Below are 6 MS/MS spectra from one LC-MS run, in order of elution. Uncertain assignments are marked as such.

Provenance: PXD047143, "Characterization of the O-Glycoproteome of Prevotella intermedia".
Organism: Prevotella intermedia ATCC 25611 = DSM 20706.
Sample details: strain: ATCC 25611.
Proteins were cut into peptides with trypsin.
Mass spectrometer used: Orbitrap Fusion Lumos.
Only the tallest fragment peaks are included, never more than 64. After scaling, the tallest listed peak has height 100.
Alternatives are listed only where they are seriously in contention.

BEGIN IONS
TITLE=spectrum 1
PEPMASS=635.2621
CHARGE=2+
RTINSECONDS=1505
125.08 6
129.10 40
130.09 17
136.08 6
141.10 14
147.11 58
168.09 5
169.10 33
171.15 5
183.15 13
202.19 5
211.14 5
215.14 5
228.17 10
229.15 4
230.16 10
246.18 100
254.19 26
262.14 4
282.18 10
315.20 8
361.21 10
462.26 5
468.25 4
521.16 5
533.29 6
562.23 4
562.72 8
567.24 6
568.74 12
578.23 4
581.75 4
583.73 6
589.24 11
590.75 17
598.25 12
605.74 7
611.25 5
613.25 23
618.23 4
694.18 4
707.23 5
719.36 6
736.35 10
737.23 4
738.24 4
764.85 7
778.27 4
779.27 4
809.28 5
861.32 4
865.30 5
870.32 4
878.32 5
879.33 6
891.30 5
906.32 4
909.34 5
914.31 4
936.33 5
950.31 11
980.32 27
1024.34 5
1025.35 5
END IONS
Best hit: APISEADATDVK, carrying an iron(III) ion in place of three protons (+52.911 Da) at an undetermined site
Estimated confidence: probable, 90%
Peak annotations:
y1-H2O: 129.10
y1-NH3: 130.09
a2: 141.10
y1: 147.11
b2: 169.10
PI-CO internal: 183.15
PI internal: 211.14
y2-H2O: 228.17
y2-NH3: 229.15
y2: 246.18
a3: 254.19
b3: 282.18
y3: 361.21
y4: 462.26
y5: 533.29
y7: 719.36
b7: 737.23
b9-H2O: 891.30
b10: 1024.34
b10 isotope: 1025.35

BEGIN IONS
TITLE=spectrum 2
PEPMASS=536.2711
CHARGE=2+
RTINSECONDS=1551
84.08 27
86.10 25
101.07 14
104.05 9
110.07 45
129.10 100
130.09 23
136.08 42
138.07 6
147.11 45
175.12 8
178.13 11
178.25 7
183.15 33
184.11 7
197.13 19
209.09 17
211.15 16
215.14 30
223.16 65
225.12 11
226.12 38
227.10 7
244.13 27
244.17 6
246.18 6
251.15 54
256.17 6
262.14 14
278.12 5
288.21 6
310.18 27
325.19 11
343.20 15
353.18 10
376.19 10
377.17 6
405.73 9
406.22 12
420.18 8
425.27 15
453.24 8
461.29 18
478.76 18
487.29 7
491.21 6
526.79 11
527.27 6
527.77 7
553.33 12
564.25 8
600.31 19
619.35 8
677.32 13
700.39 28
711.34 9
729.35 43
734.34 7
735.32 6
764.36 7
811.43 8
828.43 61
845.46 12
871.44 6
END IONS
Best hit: DKVEFE[Methyl]YK
Estimated confidence: probable, 90%
Monoisotopic mass: 1070.5284 Da
Precursor error: -0.7 ppm
Intensity explained: 47%
Residues whose order the peaks leave open: none
Peak annotations:
immonium K-NH3: 84.08
y1-H2O: 129.10
y1-NH3: 130.09
immonium Y: 136.08
y1: 147.11
b2-H2O: 226.12
b2-NH3: 227.10
b2: 244.13
y2: 310.18
b3-H2O: 325.19
b3: 343.20
VEF internal: 376.19
EFE[Methyl] internal: 420.18
y3: 453.24
y7++: 478.76
precursor-H2O++: 527.27
precursor-NH3++: 527.77
y4: 600.31
y5-H2O: 711.34
y5: 729.35
y6: 828.43

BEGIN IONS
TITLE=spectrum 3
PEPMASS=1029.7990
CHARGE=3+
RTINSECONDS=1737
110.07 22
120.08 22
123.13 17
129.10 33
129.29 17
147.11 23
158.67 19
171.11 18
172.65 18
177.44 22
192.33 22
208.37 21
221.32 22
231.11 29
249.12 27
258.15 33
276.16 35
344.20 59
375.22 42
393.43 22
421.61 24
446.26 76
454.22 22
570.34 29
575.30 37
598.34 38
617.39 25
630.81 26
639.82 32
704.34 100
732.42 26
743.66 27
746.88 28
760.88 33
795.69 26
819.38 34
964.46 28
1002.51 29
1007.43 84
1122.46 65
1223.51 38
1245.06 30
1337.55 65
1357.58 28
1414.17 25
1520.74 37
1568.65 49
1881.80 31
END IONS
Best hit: FTIVHHNN[Deamidated]GKEEITENTDGMDEEAVEK
Estimated confidence: probable, 90%
Close rivals: FTIVHHN[Deamidated]NGKEEITENTDGMDEEAVEK [unlikely, 10%]
Monoisotopic mass: 3086.3775 Da
Precursor error: -0.8 ppm
Intensity explained: 66%
Residues whose order the peaks leave open: F1-T2, I3-H5, H6-N8, G9-E11, E12-I13, T14-E15, G19-M20
Peak annotations, taking the likeliest candidate:
immonium H: 110.07
immonium F: 120.08
y1-H2O: 129.10
y1: 147.11
AV internal: 171.11
b2-H2O: 231.11
b2: 249.12
y2-H2O: 258.15
y2: 276.16
b3-H2O: 344.20
y3: 375.22
y4: 446.26
a5: 570.34
y5: 575.30
b5: 598.34
b11-H2O++: 630.81
b11++: 639.82
y6: 704.34
b13++: 760.88
y7: 819.38
b8: 964.46
y9: 1007.43
y10: 1122.46
y11: 1223.51
y12: 1337.55
b13: 1520.74

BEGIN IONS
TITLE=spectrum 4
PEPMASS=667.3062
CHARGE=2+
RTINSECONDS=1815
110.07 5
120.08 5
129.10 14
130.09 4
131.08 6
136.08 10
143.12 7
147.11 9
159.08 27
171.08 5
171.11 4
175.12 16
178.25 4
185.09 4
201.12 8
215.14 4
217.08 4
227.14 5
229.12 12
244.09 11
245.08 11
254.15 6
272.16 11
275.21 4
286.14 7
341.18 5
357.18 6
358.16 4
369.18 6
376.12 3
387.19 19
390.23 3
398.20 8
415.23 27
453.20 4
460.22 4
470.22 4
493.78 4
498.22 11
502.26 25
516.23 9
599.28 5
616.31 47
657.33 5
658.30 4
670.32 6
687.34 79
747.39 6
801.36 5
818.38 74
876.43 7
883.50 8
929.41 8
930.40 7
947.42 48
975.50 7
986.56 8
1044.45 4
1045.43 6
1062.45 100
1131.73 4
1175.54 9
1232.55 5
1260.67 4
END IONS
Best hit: TGLDEMANSPE[Methyl]R
Estimated confidence: probable, 90%
Monoisotopic mass: 1332.5980 Da
Precursor error: -0.1 ppm
Intensity explained: 80%
Residues whose order the peaks leave open: P10-E11
Peak annotations:
a2: 131.08
GL-CO internal: 143.12
b2: 159.08
GL internal: 171.11
y1: 175.12
SP internal: 185.09
LD-CO internal: 201.12
DE-CO internal: 217.08
LD internal: 229.12
DE internal: 245.08
b3-H2O: 254.15
b3: 272.16
GLD internal: 286.14
LDE internal: 358.16
b4-H2O: 369.18
DEM internal: 376.12
b4: 387.19
y3-NH3: 398.20
y3: 415.23
b5-H2O: 498.22
y4: 502.26
b5: 516.23
y5-NH3: 599.28
y5: 616.31
precursor-H2O++: 658.30
y6-NH3: 670.32
y6: 687.34
y7-NH3: 801.36
y7: 818.38
y8-H2O: 929.41
y8-NH3: 930.40
y8: 947.42
y9-NH3: 1045.43
y9: 1062.45
y10: 1175.54
y11: 1232.55

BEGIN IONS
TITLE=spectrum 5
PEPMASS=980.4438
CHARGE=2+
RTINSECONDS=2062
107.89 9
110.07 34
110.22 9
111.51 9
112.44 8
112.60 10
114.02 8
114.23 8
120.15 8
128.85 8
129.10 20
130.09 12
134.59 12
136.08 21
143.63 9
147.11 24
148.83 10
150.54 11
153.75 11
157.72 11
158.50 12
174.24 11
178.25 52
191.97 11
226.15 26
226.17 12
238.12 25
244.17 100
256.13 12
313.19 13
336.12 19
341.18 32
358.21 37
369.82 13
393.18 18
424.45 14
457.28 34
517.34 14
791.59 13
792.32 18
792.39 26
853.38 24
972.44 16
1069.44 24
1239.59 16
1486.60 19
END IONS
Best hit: [Acetyl]-VNHQDGDFNVGYDVNPK
Estimated confidence: probable, 85%
Close rivals: something else [unlikely, 15%]
Monoisotopic mass: 1958.8759 Da
Precursor error: -1.4 ppm
Intensity explained: 56%
Residues whose order the peaks leave open: V1-N2, Q4-N9, G11-D13
Peak annotations:
immonium H: 110.07
y1-H2O: 129.10
y1-NH3: 130.09
immonium Y: 136.08
y1: 147.11
y2-H2O: 226.15
b2-H2O: 238.12
y2: 244.17
b2: 256.13
GYD internal: 336.12
y3-NH3: 341.18
y3: 358.21
b3: 393.18
y4: 457.28
y7: 792.39
b9: 1069.44
b13-NH3: 1486.60

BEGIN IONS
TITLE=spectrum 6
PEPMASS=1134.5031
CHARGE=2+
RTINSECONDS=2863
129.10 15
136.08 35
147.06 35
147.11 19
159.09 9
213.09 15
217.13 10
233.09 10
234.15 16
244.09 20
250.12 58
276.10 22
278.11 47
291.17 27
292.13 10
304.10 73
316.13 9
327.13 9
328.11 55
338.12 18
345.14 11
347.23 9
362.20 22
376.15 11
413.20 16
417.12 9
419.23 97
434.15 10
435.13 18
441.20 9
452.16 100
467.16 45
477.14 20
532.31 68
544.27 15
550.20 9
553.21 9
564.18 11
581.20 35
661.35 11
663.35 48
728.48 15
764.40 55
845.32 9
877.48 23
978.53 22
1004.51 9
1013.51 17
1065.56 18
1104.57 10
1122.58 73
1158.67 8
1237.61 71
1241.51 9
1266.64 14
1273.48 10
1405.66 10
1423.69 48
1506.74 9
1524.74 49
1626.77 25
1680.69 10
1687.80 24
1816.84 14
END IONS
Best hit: no reliable match